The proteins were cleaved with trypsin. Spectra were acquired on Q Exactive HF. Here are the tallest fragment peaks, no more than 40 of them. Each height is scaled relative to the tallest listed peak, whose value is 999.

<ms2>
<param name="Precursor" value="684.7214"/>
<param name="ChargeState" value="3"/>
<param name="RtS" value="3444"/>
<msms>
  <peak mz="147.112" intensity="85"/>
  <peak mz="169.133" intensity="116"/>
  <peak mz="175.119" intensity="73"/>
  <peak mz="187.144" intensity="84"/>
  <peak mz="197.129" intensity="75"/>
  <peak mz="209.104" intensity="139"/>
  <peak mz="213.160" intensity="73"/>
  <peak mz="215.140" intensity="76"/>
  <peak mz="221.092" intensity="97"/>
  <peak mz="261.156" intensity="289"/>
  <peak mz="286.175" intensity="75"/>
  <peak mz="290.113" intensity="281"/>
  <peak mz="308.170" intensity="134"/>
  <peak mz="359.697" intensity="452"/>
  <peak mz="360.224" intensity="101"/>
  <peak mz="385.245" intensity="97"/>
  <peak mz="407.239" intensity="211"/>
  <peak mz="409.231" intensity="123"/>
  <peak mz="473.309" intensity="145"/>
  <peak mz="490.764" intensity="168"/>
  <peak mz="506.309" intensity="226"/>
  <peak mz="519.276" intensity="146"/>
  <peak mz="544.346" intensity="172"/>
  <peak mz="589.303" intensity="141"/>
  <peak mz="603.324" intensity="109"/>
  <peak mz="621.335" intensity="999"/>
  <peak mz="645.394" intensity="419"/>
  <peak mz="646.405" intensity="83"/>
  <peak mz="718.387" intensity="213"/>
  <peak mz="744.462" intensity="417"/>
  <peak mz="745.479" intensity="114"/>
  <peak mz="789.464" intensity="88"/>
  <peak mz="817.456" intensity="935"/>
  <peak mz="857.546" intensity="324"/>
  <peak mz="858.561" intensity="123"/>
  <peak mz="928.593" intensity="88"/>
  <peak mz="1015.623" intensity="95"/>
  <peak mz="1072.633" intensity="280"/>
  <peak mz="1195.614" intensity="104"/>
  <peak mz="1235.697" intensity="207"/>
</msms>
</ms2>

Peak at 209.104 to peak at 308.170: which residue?
Gap of 99.066 observed, consistent with residue mass 99.068 for valine (V).

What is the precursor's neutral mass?
M = (m/z − 1.00728) × 3 = 2051.142 Da.

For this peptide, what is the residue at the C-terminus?
The residue is lysine (K).

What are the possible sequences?
HAVVVDPVYGSALVTALVNK
P(correct): 0.99

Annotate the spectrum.
147.11 -> y1; 169.13 -> int PV-CO; 197.13 -> int PV; 209.10 -> b2; 213.16 -> int LV; 221.09 -> int YG; 261.16 -> y2; 286.18 -> int TAL; 308.17 -> b3; 359.70 -> b7^2; 360.22 -> y3; 385.25 -> int ALVT; 407.24 -> b4; 409.23 -> b8^2; 473.31 -> y4; 490.76 -> b9^2; 506.31 -> b5; 519.28 -> b10^2; 544.35 -> y5; 589.30 -> b12-H2O^2; 603.32 -> b6-H2O; 621.34 -> b6; 645.39 -> y6; 718.39 -> b7; 744.46 -> y7; 789.46 -> a8; 817.46 -> b8; 857.55 -> y8; 928.59 -> y9; 1015.62 -> y10; 1072.63 -> y11; 1195.61 -> b12; 1235.70 -> y12

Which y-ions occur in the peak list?
y1, y2, y3, y4, y5, y6, y7, y8, y9, y10, y11 and y12.